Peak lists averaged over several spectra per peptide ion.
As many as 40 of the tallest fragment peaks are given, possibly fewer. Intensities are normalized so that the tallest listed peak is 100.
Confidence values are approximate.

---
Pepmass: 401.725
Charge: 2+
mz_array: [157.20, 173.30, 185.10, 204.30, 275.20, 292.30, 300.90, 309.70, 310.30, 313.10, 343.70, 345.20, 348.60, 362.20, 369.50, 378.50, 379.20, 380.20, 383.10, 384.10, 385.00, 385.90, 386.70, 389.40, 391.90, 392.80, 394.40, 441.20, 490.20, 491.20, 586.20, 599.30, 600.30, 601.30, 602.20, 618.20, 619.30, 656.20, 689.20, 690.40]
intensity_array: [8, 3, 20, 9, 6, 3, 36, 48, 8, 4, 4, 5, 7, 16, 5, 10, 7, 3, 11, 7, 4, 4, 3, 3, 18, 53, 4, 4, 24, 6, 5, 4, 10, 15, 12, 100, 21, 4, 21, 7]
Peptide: LAQQSAGK [0.99]
Modifications: none
Formula: C33H59N11O12
Monoisotopic mass: 801.4345 Da
Explained intensity: 75%
Protein's organism: Escherichia coli
Order not shown by the fragments: none
Assigned peaks:
mz,ion
204.30,y2
275.20,y3
362.20,y4
490.20,y5
618.20,y6
309.70,y6(2+)
689.20,y7
185.10,b2
313.10,b3
441.20,b4
599.30,b6
656.20,b7
600.30,y6-H2O
601.30,y6-NH3
300.90,y6-H2O(2+)
157.20,a2
392.80,p-H2O(2+)
491.20,y5+i
619.30,y6+i

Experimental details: Source organism: Escherichia coli. Method used for fragmentation: CID. Expect fragment mass errors of up to 0.5 m/z.